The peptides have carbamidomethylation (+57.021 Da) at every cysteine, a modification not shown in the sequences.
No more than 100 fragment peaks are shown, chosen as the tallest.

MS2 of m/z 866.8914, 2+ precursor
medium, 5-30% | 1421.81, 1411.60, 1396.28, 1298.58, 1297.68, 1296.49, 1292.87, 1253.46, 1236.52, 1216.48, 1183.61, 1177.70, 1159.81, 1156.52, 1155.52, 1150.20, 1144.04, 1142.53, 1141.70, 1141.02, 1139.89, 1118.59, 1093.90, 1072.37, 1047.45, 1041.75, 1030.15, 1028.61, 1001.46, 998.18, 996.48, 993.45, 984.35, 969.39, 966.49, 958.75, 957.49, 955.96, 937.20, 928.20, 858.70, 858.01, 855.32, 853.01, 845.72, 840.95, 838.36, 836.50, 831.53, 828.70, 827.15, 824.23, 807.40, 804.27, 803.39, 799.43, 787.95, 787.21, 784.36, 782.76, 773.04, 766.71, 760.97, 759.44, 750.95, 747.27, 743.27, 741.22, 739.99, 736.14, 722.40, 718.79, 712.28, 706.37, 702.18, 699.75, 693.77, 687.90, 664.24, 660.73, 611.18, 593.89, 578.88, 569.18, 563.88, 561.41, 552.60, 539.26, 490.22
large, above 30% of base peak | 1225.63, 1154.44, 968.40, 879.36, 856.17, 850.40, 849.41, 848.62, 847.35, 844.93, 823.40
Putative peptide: SAYDAADALDFIAM(ox)DK 0.99
Monoisotopic mass: 1731.7662 Da | Error: +1.2 ppm | Bonds covered: 9 of 15 | Source protein: Uncharacterized protein (KP509_16G049100, A0A8T2SYN6) | Location: 72-87 | Taxon: Ceratopteris richardii | Order taken from the database: A2-Y3, D7-A8, F11-I12, A13-K16
Labelled peaks:
490.22 b5-H2O
747.27 b8-H2O
823.40 y15 2+
855.32 y7
858.01 precursor-H2O 2+
968.40 y8
969.39 y8 isotope
993.45 b10
1154.44 y10
1155.52 y10 isotope
1225.63 y11
1253.46 b12
1296.49 y12
1411.60 y13

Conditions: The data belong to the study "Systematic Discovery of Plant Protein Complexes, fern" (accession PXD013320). Material from Ceratopteris richardii was analysed. Proteolysis: trypsin. Recorded on Orbitrap Fusion. Fragment masses are of low resolution, good to about 0.5 m/z.